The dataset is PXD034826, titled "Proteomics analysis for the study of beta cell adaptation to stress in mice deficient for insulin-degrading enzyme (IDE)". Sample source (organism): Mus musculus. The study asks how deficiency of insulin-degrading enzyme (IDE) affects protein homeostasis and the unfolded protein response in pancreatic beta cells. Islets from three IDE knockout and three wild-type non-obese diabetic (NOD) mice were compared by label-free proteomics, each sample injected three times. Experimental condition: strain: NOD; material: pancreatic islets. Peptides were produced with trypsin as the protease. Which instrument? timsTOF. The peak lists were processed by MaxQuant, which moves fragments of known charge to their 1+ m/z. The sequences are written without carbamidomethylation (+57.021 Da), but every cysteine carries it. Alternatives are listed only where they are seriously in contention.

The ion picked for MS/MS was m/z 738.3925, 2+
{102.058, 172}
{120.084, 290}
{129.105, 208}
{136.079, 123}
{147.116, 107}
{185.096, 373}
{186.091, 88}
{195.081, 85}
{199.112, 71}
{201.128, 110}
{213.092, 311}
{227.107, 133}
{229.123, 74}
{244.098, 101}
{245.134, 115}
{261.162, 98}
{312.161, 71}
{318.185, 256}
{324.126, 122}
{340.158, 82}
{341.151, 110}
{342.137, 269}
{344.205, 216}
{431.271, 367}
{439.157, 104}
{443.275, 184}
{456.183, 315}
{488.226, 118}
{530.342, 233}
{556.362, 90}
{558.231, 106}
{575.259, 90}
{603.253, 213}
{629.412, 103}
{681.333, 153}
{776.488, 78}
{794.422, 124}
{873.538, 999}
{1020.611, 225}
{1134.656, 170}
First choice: TVMRFPSPEARGK 25%; else EMVQDGIDLKSIK 10%
The fragments do not clearly separate these candidates.
Observed mass: 1474.770 Da
Fragment assignments (best match):
  431.27 y4
  120.08 imm. F